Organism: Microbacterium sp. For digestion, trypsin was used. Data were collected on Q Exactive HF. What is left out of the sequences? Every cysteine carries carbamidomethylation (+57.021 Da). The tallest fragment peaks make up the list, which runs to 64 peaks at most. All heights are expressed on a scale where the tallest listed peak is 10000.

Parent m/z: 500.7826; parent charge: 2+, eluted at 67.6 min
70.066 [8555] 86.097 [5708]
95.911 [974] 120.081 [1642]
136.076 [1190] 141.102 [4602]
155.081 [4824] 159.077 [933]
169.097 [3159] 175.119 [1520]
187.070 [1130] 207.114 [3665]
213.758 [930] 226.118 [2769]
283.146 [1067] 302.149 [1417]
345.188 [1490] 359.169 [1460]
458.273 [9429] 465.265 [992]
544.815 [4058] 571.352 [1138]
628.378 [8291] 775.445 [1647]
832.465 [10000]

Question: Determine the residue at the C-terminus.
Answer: Arginine, symbol R.

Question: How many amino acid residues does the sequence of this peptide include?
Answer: It has 10 residues.

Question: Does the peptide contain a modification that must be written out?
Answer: The answer is no.

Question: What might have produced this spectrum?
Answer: APGFGIPSVR
Match confidence: very high

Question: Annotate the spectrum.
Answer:
mz,ion
70.066,P immonium
86.097,L/I immonium
120.081,F immonium
141.102,a2+
155.081,int PG
169.097,b2+
175.119,y1+
226.118,b3+
302.149,int PGF
359.169,int PGFG
458.273,y4+
465.265,y9++
571.352,y5+
628.378,y6+
775.445,y7+
832.465,y8+

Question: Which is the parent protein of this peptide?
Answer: Pyruvate dehydrogenase (Acetyl-transferring) E1 component subunit alpha (pdhA, A0AAJ6AQU3, Microbacterium maritypicum), residues 222 to 231; the same sequence is also encoded elsewhere (other genes: 1).